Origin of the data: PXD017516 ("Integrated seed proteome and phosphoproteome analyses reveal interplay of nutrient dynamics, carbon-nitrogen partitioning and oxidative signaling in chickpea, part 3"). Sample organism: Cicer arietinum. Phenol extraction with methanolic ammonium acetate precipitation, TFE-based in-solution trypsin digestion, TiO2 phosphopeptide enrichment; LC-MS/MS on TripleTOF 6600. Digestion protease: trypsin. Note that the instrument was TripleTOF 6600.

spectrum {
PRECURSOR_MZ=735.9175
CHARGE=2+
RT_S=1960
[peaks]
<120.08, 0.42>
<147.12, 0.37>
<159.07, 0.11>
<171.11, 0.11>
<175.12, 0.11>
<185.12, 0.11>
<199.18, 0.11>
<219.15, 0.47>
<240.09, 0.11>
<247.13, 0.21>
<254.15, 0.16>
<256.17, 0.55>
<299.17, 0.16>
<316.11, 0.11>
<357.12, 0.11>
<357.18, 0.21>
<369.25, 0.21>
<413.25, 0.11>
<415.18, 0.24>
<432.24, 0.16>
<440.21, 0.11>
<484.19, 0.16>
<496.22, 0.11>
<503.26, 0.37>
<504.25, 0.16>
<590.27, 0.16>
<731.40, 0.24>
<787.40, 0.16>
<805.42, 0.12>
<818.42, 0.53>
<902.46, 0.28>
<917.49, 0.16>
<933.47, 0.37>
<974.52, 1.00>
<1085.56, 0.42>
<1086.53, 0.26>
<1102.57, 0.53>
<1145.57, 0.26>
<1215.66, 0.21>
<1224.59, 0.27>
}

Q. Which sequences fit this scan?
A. {"AAILQGVSEVADAVK": "90%"}

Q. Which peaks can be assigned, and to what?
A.
y1: 147.12
int VA: 171.11
b3: 256.17
int LQG: 299.17
int VADA: 357.18
b4: 369.25
int EVAD: 415.18
y4: 432.24
y7: 731.40
y8: 818.42
y9: 917.49
y10: 974.52
y11-NH3: 1085.56
y11: 1102.57
y12: 1215.66

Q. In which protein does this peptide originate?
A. Chaperonin CPN60-like 2, mitochondrial (LOC101509467, A0A1S2YV29), residues 46 to 60.